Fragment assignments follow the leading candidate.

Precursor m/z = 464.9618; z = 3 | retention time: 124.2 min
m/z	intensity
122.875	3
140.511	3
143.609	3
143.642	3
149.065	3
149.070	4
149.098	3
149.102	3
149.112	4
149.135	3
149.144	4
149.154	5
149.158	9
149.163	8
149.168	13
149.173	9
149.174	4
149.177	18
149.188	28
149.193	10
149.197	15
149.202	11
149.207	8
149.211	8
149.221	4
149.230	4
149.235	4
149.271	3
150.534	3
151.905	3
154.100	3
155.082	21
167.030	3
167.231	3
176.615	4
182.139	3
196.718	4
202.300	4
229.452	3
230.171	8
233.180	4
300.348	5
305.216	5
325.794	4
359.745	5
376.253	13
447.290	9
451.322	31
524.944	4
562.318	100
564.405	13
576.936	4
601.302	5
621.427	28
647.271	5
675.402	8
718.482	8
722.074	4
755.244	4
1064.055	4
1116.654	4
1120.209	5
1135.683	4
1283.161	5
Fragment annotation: 451.322 [y1 +K[TMTpro]], 564.405 [y2 +L], 621.427 [y3 +G], 718.482 [y4 +P], 359.745 [y4 2+], 376.253 [b1 +[TMTpro]-A], 447.290 [b2 +A], 562.318 [b3 +D], 675.402 [b4 +I], 305.216 [tag ion]
Leading candidate: [TMTpro]-AADIPGLK[TMTpro] (confidence 99%)
Error: +0.2 ppm | Share of listed intensity explained: 40% | Bond coverage: 7 of 7 | Source protein: Tenascin (Tnc, Q80YX1) | Location: 1128-1135 | Protein's organism: Mus musculus | Residues the ladder does not order: none

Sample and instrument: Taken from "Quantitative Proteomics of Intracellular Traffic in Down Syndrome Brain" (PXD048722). Taxonomy: Mus musculus. Experimental condition: strain: Ts65Dn x B6C3F1 offspring; material: cerebral cortex synaptic fraction; extract: Triton-insoluble synaptic fraction. Digestion was done with trypsin. Acquired on Orbitrap Fusion.